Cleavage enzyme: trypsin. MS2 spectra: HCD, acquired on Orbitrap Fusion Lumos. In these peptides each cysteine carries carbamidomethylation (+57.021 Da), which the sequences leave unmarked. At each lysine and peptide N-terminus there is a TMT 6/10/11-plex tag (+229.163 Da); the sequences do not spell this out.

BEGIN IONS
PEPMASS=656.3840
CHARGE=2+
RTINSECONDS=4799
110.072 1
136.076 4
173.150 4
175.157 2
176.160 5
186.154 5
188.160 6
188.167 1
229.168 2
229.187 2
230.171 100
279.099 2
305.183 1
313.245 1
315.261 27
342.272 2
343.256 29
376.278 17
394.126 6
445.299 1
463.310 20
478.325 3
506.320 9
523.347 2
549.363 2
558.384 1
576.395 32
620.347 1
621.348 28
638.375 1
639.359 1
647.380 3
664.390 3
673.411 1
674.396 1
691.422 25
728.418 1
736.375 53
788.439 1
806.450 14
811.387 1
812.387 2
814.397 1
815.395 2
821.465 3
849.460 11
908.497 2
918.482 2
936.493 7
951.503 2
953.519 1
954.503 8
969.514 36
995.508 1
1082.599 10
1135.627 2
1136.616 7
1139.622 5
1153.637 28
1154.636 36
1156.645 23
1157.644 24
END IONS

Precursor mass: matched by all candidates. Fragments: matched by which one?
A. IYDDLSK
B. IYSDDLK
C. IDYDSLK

Select A (IYDDLSK).

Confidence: secure, 99%
Marked peaks: 230.17 cleaved tag, 736.38 b4, 969.51 y6, 576.40 y3, 343.26 b1, 621.35 b3, 315.26 a1, 691.42 y4, 463.31 y2, 376.28 y1, 806.45 y5, 849.46 b5, 506.32 b2, 936.49 b6, 394.13 int YDD, 136.08 imm. Y, 821.47 a5, 478.33 a2, 647.38 prec-H2O²⁺, 908.50 a6, 951.50 y6-H2O, 279.10 int YD, 918.48 b6-H2O, 445.30 y2-H2O, 788.44 y5-H2O, 673.41 y4-H2O, 558.38 y3-H2O, 674.40 y4-NH3